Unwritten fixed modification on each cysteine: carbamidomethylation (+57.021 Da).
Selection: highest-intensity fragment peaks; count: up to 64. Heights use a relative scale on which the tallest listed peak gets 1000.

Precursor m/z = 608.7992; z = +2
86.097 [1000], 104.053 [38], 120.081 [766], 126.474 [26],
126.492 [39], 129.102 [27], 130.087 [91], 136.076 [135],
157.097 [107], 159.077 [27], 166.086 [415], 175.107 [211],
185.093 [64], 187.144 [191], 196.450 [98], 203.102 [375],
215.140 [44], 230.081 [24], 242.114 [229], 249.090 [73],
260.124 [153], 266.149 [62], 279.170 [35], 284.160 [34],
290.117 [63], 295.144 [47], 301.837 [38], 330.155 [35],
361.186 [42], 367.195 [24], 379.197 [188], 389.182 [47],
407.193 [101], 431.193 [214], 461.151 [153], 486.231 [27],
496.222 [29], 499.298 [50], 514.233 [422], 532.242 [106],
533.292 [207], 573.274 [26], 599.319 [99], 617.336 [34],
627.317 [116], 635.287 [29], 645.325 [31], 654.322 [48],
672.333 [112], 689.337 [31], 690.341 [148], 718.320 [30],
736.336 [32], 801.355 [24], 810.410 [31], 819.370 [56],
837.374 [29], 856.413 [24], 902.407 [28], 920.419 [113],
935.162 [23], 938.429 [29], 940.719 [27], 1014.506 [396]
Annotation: y1 +F = 166.086 | y2 +I = 279.170 | y7 = 810.410 | y9 +GF = 1014.506 | b2 +TT = 203.102 | b3 +G = 260.124 | b4 +F = 407.193 | b7 +PSV = 690.341 | b8 +M[Oxidation] = 837.374 | b9 +T = 938.429 | b2-H2O = 185.093 | b3-H2O = 242.114 | b4-H2O = 389.182 | b5-H2O = 486.231 | b6-H2O = 573.274 | b7-H2O = 672.333 | b8-H2O = 819.370 | b9-H2O = 920.419 | a2 = 175.107 | a4 = 379.197 | int(TG) = 159.077 | int(TI-CO) = 187.144 | int(TI) = 215.140 | int(M[Oxidation]T) = 249.090 | int(PSV-H2O) = 266.149 | int(PSV) = 284.160 | int(PSVM[Oxidation]) = 431.193 | int(PSVM[Oxidation]T) = 532.242 | int(PSVM[Oxidation]TI) = 645.325 | imm L/I = 86.097 | imm M = 104.053 | imm F = 120.081
Likeliest peptide: TTGFPSVM[Oxidation]TIF
Posterior probability: 99%
Explained intensity: 71%; Bonds covered: 7 of 10; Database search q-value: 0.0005; Organism: Sordaria macrospora; Cleavage: one end was not made by the enzyme; Order not shown by the fragments: P5-V7

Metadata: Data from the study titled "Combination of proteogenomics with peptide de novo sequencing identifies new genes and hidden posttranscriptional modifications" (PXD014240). Sample origin: Sordaria macrospora. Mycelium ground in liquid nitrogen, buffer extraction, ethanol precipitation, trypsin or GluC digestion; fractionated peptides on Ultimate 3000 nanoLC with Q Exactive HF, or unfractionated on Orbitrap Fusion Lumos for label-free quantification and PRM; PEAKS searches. The protease here was trypsin.